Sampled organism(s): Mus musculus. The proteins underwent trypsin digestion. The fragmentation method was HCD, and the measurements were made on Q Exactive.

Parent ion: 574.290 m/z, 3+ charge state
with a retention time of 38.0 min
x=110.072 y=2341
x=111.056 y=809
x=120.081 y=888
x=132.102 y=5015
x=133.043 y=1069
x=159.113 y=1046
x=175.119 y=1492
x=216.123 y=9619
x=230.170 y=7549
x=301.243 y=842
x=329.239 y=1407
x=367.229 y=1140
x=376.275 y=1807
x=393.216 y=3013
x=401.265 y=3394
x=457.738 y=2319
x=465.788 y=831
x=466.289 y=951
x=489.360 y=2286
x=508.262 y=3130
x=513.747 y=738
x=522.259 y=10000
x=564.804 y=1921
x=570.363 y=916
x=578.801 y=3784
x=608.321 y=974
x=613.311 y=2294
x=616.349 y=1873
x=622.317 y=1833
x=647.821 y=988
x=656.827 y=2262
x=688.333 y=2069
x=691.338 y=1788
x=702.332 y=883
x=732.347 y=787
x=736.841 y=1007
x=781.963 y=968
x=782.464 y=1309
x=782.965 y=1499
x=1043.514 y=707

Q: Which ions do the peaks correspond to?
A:
| m/z | ion |
|---|---|
| 110.072 | imm. H |
| 120.081 | imm. F |
| 132.102 | y1+ |
| 133.043 | imm. C(cam) |
| 230.170 | tag ion |
| 367.229 | b1+ |
| 393.216 | b4++ |
| 457.738 | b5++ |
| 513.747 | b6-NH3++ |
| 522.259 | b6++ |
| 578.801 | b7++ |
| 613.311 | b8-H2O++ |
| 622.317 | b8++ |
| 702.332 | b9++ |
| 736.841 | b10-H2O++ |
| 1043.514 | b6+ |

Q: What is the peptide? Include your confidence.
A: (tmt)-HFRDEELSC(cam)SVL (99%)

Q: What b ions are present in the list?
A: b1, b4, b5, b6, b7, b8 and b9.